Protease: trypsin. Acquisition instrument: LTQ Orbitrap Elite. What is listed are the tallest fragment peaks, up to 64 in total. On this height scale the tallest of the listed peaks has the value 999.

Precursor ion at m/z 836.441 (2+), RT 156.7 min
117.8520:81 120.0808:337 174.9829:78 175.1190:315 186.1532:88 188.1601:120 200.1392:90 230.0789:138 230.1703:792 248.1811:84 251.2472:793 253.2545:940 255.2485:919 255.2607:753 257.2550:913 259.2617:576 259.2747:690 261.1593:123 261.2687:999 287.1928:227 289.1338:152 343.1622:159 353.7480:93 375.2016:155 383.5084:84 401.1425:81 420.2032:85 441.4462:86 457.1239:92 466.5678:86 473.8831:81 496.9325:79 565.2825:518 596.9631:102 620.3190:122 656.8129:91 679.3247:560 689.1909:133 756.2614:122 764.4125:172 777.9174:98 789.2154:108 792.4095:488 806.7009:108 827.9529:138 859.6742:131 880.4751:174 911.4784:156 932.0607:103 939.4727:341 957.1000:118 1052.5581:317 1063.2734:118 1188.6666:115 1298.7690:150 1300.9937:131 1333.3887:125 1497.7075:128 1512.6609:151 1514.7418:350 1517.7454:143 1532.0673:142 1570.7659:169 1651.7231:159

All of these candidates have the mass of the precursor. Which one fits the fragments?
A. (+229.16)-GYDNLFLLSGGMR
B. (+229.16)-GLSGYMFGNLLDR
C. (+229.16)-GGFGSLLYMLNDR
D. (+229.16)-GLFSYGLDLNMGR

A. For the b and y ions, the match counts are 10 for A, 2 for B, 2 for C and 2 for D.

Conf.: almost certain, 99%
Identified fragments:
230.1703: cleaved tag
679.3247: b4
565.2825: b3
792.4095: b5
939.4727: b6
120.0808: immonium F
1052.5581: b7
175.1190: y1
287.1928: b1
880.4751: y8
764.4125: a5
343.1622: int DNL
911.4784: a6
375.2016: int NLF
289.1338: y2-NH3
620.3190: y6
420.2032: y4